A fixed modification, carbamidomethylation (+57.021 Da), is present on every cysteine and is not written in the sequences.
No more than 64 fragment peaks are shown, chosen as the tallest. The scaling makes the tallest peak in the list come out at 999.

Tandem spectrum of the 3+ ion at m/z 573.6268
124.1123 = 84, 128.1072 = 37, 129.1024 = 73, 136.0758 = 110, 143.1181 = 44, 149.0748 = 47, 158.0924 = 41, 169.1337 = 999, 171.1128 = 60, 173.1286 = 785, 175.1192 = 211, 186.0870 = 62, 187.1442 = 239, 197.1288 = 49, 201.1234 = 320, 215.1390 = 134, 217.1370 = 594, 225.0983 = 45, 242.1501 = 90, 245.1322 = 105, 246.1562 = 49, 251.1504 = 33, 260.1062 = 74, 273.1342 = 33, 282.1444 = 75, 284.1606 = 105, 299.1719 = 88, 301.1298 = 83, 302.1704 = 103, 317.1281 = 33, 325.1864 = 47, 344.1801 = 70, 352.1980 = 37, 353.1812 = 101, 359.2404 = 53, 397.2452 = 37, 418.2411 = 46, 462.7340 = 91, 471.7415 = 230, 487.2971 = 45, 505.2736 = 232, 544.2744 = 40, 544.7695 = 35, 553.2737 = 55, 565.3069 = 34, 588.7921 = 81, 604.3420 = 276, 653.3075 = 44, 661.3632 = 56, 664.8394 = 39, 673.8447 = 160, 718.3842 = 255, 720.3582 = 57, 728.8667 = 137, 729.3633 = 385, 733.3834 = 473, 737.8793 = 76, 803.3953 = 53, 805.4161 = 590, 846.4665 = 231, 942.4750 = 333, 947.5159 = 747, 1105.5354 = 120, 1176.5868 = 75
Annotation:
mz,ion
175.1192,y1 +R
246.1562,y2 +A
359.2404,y3 +L
487.2971,y5 +GA
661.3632,y7 +SS
718.3842,y8 +G
805.4161,y9 +S
942.4750,y10 +H
471.7415,y10^2+
1105.5354,y11 +Y
553.2737,y11^2+
1176.5868,y12 +A
588.7921,y12^2+
673.8447,y14^2+ +GL
737.8793,y15^2+ +Q
803.3953,y16^2+ +M
245.1322,b2 +LM
158.0924,y1-17
462.7340,y10-18^2+
664.8394,y14-18^2+
728.8667,y15-18^2+
729.3633,y15-17^2+
217.1370,a2
242.1501,internal GLA
299.1719,internal QGL
317.1281,internal MQG
136.0758,imm Y
Possible peptides:
#1 LMQGLAYHSGSSGALAR: 0.99
Elemental formula: C73H119N23O23S
Theoretical neutral mass: 1717.8570 Da
Error: +0.9 ppm
Share of listed intensity explained: 41%
Backbone bonds with an ion: 13 of 16
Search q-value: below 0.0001
Source protein: asparaginase (ansA, Q1D1X2)
Observed mass: 1717.859 Da
Order not shown by the fragments: G4-L5, G13-A14
Likely interfering peptide: TVTLEVSSGVR (2+, m/z 574.32): b2 201.1234, b3 302.1704, y4 418.2411, y5 505.2736, y6 604.3420, y7 733.3834, y8 846.4665, y9 947.5159

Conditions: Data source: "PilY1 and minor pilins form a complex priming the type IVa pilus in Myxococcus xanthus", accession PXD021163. Sampled organism(s): Myxococcus xanthus DK 1622. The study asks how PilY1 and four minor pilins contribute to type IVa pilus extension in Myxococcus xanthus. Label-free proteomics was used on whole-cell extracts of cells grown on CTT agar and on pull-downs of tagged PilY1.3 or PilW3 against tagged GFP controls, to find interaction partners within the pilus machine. Sample details: strain: DK1622 derivative. Proteolytic enzyme: trypsin. Data were collected on Q Exactive.